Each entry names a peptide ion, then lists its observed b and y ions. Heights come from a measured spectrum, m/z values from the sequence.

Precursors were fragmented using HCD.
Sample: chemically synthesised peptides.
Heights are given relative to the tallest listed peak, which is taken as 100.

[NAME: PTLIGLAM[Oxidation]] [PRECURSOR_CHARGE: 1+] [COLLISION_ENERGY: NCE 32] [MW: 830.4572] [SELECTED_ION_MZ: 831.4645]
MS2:
mz[166.053]=31 y1
mz[199.108]=31 b2
mz[237.090]=57 y2
mz[312.192]=100 b3
mz[350.174]=10 y3
mz[407.196]=28 y4
mz[425.276]=28 b4
mz[482.297]=51 b5
mz[520.280]=25 y5
mz[595.381]=34 b6
mz[633.364]=7 y6
mz[666.419]=18 b7
mz[734.412]=2 y7

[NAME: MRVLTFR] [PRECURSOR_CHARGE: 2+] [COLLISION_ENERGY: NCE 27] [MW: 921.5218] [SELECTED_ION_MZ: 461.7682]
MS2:
mz[175.119]=72 y1
mz[288.149]=29 b2
mz[301.178]=3 b5^2+
mz[322.187]=7 y2
mz[387.217]=6 b3
mz[396.248]=10 y6^2+
mz[423.235]=22 y3
mz[500.301]=21 b4
mz[536.319]=40 y4
mz[601.349]=41 b5
mz[635.388]=100 y5
mz[748.417]=60 b6

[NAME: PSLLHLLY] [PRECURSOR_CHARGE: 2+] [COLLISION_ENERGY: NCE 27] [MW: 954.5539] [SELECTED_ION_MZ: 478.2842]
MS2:
mz[182.081]=23 y1
mz[185.092]=14 b2
mz[274.663]=28 b5^2+
mz[295.165]=36 y2
mz[298.176]=7 b3
mz[331.205]=100 b6^2+
mz[387.747]=46 b7^2+
mz[408.249]=3 y3
mz[411.260]=6 b4
mz[545.308]=13 y4
mz[548.319]=54 b5
mz[658.392]=7 y5
mz[661.403]=66 b6
mz[771.476]=13 y6
mz[774.487]=21 b7
mz[858.508]=36 y7

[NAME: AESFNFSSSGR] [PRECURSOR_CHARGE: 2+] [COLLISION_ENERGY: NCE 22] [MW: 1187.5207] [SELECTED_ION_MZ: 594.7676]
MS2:
mz[175.119]=2 y1
mz[201.087]=86 b2
mz[232.140]=7 y2
mz[288.119]=31 b3
mz[319.172]=12 y3
mz[377.678]=5 y7^2+
mz[406.204]=27 y4
mz[435.187]=7 b4
mz[451.212]=6 y8^2+
mz[493.237]=100 y5
mz[494.728]=52 y9^2+
mz[549.230]=15 b5
mz[559.249]=10 y10^2+
mz[640.305]=59 y6
mz[696.299]=14 b6
mz[754.348]=76 y7
mz[783.331]=3 b7
mz[870.363]=1 b8
mz[901.416]=30 y8
mz[988.448]=93 y9

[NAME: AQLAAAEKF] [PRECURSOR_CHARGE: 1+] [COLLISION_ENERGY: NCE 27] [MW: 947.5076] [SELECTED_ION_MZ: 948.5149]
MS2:
mz[200.103]=48 b2
mz[294.181]=46 y2
mz[313.187]=73 b3
mz[384.224]=73 b4
mz[423.224]=34 y3
mz[455.261]=100 b5
mz[494.261]=77 y4
mz[526.298]=97 b6
mz[565.298]=77 y5
mz[636.335]=49 y6
mz[655.341]=100 b7
mz[749.419]=43 y7
mz[783.436]=25 b8

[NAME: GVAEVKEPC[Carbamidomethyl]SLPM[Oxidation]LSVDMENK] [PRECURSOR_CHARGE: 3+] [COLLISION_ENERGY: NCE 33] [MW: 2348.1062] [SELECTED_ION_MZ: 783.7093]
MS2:
mz[147.113]=53 y1
mz[157.097]=58 b2
mz[228.134]=50 b3
mz[261.123]=10 y4^2+
mz[261.156]=50 y2
mz[357.177]=40 b4
mz[390.198]=11 y3
mz[456.245]=24 b5
mz[521.239]=39 y4
mz[529.253]=11 b10^2+
mz[590.273]=100 y10^2+
mz[636.266]=31 y5
mz[713.383]=77 b7
mz[735.334]=27 y6
mz[764.381]=8 b14^2+
mz[822.366]=50 y7
mz[935.450]=53 y8
mz[1057.498]=47 b10
mz[1082.486]=26 y9
mz[1170.582]=52 b11
mz[1179.538]=82 y10